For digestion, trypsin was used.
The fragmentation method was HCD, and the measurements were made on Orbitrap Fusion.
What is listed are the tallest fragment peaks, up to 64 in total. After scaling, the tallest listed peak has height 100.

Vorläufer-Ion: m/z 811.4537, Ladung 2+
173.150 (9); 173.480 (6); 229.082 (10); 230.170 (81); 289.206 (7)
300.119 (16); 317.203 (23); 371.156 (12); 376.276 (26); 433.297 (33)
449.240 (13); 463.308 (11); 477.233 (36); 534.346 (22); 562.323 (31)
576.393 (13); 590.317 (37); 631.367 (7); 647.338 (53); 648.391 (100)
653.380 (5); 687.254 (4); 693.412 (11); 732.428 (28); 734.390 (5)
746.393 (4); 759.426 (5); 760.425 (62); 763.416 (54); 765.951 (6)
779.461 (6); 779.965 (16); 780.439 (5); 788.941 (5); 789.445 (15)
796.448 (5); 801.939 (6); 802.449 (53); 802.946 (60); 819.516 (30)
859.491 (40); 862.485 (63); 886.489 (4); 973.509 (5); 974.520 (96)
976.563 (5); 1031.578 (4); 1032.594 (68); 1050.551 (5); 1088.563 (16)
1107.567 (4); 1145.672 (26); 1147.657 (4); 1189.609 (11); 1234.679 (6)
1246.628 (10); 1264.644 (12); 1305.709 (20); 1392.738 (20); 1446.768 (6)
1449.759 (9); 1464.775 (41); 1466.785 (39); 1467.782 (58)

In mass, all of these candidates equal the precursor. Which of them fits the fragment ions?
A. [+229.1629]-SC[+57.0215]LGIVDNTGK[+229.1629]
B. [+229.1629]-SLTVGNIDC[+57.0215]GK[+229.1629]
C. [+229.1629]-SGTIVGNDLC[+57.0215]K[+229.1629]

A - [+229.1629]-SC[+57.0215]LGIVDNTGK[+229.1629]. Ion types: b and y; matched: 19 for A, 6 for B and 5 for C.

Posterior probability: 99%
Assigned peaks:
230.17 → intact tag
289.21 → a1+
317.20 → b1+
376.28 → y1+
433.30 → y2+
449.24 → a2+
477.23 → b2+
534.35 → y3+
562.32 → a3+
590.32 → b3+
631.37 → y4-NH3+
647.34 → b4+
648.39 → y4+
732.43 → a5+
746.39 → y5-NH3+
760.43 → b5+
763.42 → y5+
802.45 → prec-H2O++
802.95 → prec-NH3++
859.49 → b6+
862.49 → y6+
974.52 → b7+
1032.59 → y8+
1088.56 → b8+
1145.67 → y9+
1189.61 → b9+
1246.63 → b10+
1305.71 → y10+